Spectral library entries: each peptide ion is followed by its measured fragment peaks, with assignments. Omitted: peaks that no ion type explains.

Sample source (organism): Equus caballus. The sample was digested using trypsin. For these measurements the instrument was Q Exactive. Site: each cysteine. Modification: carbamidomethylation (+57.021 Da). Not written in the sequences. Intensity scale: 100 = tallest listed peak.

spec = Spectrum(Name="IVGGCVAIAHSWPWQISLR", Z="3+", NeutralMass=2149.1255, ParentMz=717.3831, ms2={101.072: (18, "Imm-Q"), 110.072: (28, "Imm-H"), 133.043: (17, "Imm-C(cam)"), 143.118: (21, "VA-CO internal"), 157.134: (9, "AI-CO internal"), 159.092: (11, "Imm-W"), 171.113: (15, "VA internal"), 175.119: (23, "y1"), 185.129: (9, "AI internal"), 185.165: (100, "a2"), 201.124: (7, "IS internal"), 209.103: (13, "AH internal"), 213.160: (21, "b2"), 225.098: (13, "HS internal"), 275.081: (27, "GGC internal"), 331.144: (8, "CVA internal"), 374.149: (10, "VGGC internal"), 375.236: (8, "y3"), 412.199: (10, "PWQ internal"), 488.320: (12, "y4"), 899.511: (45, "y7"), 1085.593: (21, "y8"), 1172.624: (27, "y9"), 1309.680: (29, "y10"), 1380.723: (26, "y11"), 1493.793: (10, "y12"), 1564.828: (12, "y13")})
Est. probability: 0.99

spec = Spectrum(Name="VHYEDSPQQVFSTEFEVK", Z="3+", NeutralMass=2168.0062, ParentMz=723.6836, ms2={101.072: (16, "Imm-Q"), 102.056: (7, "Imm-E"), 110.072: (17, "Imm-H"), 120.081: (100, "Imm-F"), 129.103: (32, "y1-H2O"), 130.087: (11, "y1-NH3"), 136.076: (9, "Imm-Y"), 147.113: (22, "y1"), 226.119: (21, "PQ internal"), 231.098: (7, "TE internal"), 235.108: (8, "FS internal"), 237.135: (23, "b2"), 246.182: (10, "y2"), 249.124: (10, "EF-CO internal"), 277.119: (10, "EF internal"), 301.130: (4, "HY internal"), 354.178: (5, "PQQ internal"), 357.213: (5, "y3-H2O"), 400.198: (9, "b3"), 522.294: (6, "y4"), 529.242: (5, "b4"), 616.269: (10, "a5"), 644.268: (6, "b5"), 713.289: (15, "b6-H2O"), 731.300: (29, "b6"), 752.383: (4, "y6"), 839.417: (10, "y7"), 928.422: (5, "a8"), 956.414: (8, "b8"), 986.484: (16, "y8"), 1084.468: (5, "b9")})
Est. probability: 0.90

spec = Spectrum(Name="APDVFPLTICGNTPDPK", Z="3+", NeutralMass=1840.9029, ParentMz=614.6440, ms2={120.081: (33, "Imm-F"), 129.103: (31, "y1-H2O"), 133.043: (23, "Imm-C(cam)"), 141.103: (11, "a2"), 147.113: (15, "y1"), 169.097: (7, "b2"), 183.149: (9, "PL-CO internal"), 211.145: (7, "PL internal"), 213.087: (30, "PD internal"), 218.060: (6, "CG internal"), 226.155: (14, "y2-H2O"), 244.166: (100, "y2"), 284.124: (18, "b3"), 312.156: (22, "PDV internal"), 332.102: (8, "CGN internal"), 355.198: (15, "a4"), 383.192: (14, "b4"), 433.151: (12, "CGNT internal"), 456.246: (18, "y4"), 459.224: (10, "PDVF internal"), 502.266: (14, "a5"), 530.262: (23, "b5"), 627.316: (6, "b6"), 728.357: (10, "y7"), 823.436: (8, "b8-H2O"), 888.386: (15, "y8")})
Est. probability: 0.99

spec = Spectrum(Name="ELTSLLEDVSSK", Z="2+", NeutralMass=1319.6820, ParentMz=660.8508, ms2={102.056: (15, "a1"), 129.103: (40, "y1-H2O"), 130.087: (10, "y1-NH3"), 147.113: (19, "y1"), 161.092: (10, "TS-CO internal"), 171.077: (14, "TS-H2O internal"), 173.129: (16, "SL-CO internal"), 187.108: (5, "VS internal"), 189.087: (7, "TS internal"), 199.181: (7, "LL-CO internal"), 201.124: (8, "SL internal"), 215.103: (4, "DV internal"), 215.139: (100, "a2"), 225.124: (17, "b2-H2O"), 227.175: (6, "LL internal"), 234.145: (17, "y2"), 243.134: (30, "b2"), 245.077: (5, "ED internal"), 284.161: (11, "LTS-H2O internal"), 302.135: (4, "DVS internal"), 302.171: (6, "LTS internal"), 314.207: (4, "SLL internal"), 321.177: (39, "y3"), 326.172: (14, "b3-H2O"), 344.145: (2, "EDV internal"), 344.181: (2, "b3"), 358.161: (13, "LED internal"), 413.203: (5, "b4-H2O"), 420.246: (21, "y4"), 535.273: (16, "y5"), 646.305: (7, "y6-H2O"), 664.316: (26, "y6"), 777.399: (40, "y7"), 890.484: (14, "y8"), 977.515: (12, "y9"), 1078.565: (15, "y10")})
Est. probability: 0.99